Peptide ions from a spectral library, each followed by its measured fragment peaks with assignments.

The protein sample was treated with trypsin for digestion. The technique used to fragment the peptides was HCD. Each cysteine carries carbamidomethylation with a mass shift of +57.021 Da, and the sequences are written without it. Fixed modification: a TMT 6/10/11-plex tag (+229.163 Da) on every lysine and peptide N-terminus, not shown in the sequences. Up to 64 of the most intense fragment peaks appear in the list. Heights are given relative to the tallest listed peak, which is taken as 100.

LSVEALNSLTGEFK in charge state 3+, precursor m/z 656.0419
117.09 (5%)
120.08 (7%) [imm F]
124.08 (9%)
133.08 (56%)
147.10 (14%)
156.08 (3%)
157.06 (5%)
159.08 (10%) [int(TG)]
173.13 (9%)
177.11 (16%)
184.07 (16%) [int(NS-H2O)]
185.13 (4%) [int(AL)]
187.07 (4%) [int(GE)]
202.08 (12%) [int(NS)]
215.14 (5%) [int(LT)]
228.13 (8%) [int(LN)]
230.17 (43%) [intact tag]
231.11 (4%)
288.12 (4%) [int(TGE)]
297.15 (6%)
302.17 (3%) [int(SLT)]
315.26 (4%) [a1]
330.20 (7%)
343.25 (12%) [b1]
365.22 (8%)
365.72 (9%)
376.27 (49%) [y1]
430.28 (17%) [b2]
501.36 (4%) [a3]
502.36 (5%)
511.34 (3%) [b3-H2O]
513.79 (11%)
522.80 (10%)
523.34 (49%) [y2]
529.35 (18%) [b3]
630.40 (5%) [a4]
631.40 (8%)
635.37 (4%)
652.38 (11%) [y3]
653.38 (12%)
658.39 (79%) [b4]
701.43 (6%) [a5]
702.44 (9%)
709.40 (39%) [y4]
710.41 (47%)
729.43 (94%) [b5]
730.43 (100%)
792.44 (3%) [y5-H2O]
810.45 (34%) [y5]
811.45 (41%)
814.52 (4%) [a6]
815.52 (7%)
842.51 (34%) [b6]
843.51 (44%)
924.54 (4%)
929.56 (4%)
956.55 (9%) [b7]
957.56 (14%)
1010.57 (4%) [y7]
1012.57 (3%)
1025.57 (8%) [b8-H2O]
1026.58 (16%)
1043.58 (4%) [b8]
1044.59 (8%)
Est. probability: 0.99